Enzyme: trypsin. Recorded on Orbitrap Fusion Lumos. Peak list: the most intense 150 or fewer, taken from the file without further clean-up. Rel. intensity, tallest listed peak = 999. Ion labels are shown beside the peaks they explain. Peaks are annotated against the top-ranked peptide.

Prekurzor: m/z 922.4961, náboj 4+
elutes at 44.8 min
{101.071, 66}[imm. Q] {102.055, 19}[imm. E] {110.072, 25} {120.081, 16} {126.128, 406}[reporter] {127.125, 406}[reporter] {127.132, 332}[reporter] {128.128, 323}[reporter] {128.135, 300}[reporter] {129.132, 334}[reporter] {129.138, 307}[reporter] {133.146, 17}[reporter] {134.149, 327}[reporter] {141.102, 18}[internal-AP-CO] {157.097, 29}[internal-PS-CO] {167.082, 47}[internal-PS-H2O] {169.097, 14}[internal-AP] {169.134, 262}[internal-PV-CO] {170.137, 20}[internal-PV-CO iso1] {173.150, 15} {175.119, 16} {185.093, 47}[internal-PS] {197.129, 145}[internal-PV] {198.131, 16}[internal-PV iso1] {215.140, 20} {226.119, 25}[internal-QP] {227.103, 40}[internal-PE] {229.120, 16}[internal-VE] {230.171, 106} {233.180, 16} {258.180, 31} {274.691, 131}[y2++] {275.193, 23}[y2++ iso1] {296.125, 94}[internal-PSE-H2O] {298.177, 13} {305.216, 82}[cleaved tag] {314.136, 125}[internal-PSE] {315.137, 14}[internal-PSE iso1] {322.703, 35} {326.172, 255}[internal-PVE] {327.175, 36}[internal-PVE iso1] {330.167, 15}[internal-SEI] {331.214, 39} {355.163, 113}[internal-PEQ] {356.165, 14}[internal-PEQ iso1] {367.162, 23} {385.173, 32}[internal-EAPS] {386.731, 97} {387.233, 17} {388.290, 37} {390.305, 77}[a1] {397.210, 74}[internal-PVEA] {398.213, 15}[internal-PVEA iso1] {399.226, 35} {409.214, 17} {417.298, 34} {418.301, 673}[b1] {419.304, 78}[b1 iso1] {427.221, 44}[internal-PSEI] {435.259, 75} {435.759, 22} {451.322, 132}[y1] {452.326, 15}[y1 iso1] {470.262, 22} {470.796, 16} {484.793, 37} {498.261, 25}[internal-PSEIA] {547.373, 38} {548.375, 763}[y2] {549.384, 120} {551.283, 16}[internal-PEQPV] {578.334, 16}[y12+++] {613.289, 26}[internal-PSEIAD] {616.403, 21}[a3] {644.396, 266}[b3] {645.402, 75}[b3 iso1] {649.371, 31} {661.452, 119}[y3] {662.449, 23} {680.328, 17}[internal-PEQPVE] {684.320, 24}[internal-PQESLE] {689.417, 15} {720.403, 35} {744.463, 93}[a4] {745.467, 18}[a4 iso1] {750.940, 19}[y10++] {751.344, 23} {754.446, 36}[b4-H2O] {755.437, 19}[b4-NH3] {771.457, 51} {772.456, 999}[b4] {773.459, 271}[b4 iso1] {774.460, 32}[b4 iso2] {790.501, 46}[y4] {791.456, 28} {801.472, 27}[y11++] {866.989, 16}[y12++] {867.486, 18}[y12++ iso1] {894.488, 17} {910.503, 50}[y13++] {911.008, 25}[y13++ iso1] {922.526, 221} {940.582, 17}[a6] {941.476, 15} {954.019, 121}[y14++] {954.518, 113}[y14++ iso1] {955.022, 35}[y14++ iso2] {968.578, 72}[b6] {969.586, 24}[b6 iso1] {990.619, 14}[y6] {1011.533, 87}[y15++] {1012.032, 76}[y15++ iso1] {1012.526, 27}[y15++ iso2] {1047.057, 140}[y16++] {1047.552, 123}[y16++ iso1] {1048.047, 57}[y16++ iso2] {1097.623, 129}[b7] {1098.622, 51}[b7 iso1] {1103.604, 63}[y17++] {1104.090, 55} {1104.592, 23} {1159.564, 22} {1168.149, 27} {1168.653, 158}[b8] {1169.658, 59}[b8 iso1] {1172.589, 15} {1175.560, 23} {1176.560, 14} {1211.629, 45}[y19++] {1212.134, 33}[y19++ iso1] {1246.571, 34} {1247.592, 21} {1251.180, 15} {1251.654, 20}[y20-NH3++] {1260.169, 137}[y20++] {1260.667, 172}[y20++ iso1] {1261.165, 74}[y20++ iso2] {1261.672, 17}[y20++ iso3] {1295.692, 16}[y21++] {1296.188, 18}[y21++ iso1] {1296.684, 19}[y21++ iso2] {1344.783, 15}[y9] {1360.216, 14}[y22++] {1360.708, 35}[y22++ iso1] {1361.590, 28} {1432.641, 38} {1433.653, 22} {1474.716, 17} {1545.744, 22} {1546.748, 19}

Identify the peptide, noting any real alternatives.
[TMTpro]-LPEQPVEAPSEIADSSMTRPQESLELPK[TMTpro] (99%)

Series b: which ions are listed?
b1, b3, b4, b6, b7 and b8.

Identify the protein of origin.
Protein SON (Son, Q9QX47), residues 334 to 361.